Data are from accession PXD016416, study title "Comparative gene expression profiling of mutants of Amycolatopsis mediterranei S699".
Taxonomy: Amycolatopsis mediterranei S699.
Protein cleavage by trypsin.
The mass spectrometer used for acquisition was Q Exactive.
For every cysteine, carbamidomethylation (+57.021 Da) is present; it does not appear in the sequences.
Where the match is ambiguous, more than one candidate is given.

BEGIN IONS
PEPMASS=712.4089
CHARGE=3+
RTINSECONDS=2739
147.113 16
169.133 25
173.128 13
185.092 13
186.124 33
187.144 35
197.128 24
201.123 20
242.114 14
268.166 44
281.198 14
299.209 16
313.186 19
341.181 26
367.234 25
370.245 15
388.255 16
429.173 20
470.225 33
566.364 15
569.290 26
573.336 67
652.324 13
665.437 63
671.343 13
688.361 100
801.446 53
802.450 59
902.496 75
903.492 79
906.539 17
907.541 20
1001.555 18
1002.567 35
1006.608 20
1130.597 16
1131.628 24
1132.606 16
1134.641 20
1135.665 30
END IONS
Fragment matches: 147.113: y1 +K; 388.255: y3 +QI; 573.336: y5 +GQ; 688.361: y6 +D; 801.446: y7 +I; 902.496: y8 +T; 1001.555: y9 +V; 1130.597: y10 +E; 186.124: b2 +GK; 299.209: b3 +L; 566.364: b6 +PVA; 665.437: b7 +V; 906.539: b10 +PSG; 1134.641: b12 +VE; 370.245: y3-H2O; 671.343: y6-NH3; 281.198: b3-H2O; 169.133: PV-CO internal; 173.128: VT-CO internal; 185.092: PS internal; 197.128: PV internal; 201.123: VT internal; 242.114: PSG internal; 268.166: PVA internal; 341.181: VPSG internal; 367.234: PVAV internal; 429.173: DGQQ internal; 470.225: PSGVE internal; 569.290: PSGVEV internal; 903.492: y8 M+1; 907.541: b10 M+1
Best hit: GKLPVAVPSGVEVTIDGQQIK
Assignment confidence: secure
Also possible: none
Molecular formula: C95H163N25O30
Calculated mass: 2134.1998 Da
Precursor error: +2.4 ppm
Bonds covered: 13 of 20
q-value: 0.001
Protein's organism: Amycolatopsis mediterranei
Precursor neutral mass: 2134.205 Da
Termini: one end was not made by the enzyme
Residues the ladder does not order: G1-K2, P4-A6, P8-G10, G17-Q18, Q19-I20